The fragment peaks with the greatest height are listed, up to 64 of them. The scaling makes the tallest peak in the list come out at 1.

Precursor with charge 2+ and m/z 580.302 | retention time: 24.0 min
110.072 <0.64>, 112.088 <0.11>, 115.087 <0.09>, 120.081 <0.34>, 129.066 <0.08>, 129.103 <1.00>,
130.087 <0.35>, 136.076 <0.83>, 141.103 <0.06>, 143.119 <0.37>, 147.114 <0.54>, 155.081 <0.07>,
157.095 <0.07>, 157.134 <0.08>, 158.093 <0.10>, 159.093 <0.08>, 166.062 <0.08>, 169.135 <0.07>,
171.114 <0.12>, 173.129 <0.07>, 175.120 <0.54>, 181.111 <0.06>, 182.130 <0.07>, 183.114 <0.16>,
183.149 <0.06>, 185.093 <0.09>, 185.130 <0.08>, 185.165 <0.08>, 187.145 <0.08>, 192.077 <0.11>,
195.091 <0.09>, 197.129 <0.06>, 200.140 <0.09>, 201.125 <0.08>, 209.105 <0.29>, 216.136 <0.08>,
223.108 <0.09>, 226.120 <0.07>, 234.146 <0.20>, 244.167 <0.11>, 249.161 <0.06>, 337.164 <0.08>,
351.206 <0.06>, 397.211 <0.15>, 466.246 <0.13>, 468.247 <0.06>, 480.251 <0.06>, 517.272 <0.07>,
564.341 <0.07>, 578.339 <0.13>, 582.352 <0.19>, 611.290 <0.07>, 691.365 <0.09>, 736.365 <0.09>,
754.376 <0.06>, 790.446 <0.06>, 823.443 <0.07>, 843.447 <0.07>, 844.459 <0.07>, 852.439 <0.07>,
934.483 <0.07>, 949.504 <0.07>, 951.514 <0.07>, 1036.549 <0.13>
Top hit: AHQLVMEGFK, high, 99%
Mods: none
Formula: C52H82N14O14S
Intensity explained: 38%
Bonds covered: 6 of 9
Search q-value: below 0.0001
Annotation:
| m/z | ion |
|---|---|
| 110.072 | Imm-H |
| 120.081 | Imm-F |
| 129.103 | y1-H2O |
| 130.087 | y1-NH3 |
| 147.114 | y1 |
| 181.111 | a2 |
| 209.105 | b2 |
| 337.164 | b3 |
| 351.206 | y3 |
| 480.251 | y4 |
| 611.290 | y5 |
| 823.443 | y7 |
| 934.483 | y8-NH3 |
| 951.514 | y8 |

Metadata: The sample was digested using trypsin. Ion dissociation was performed by HCD.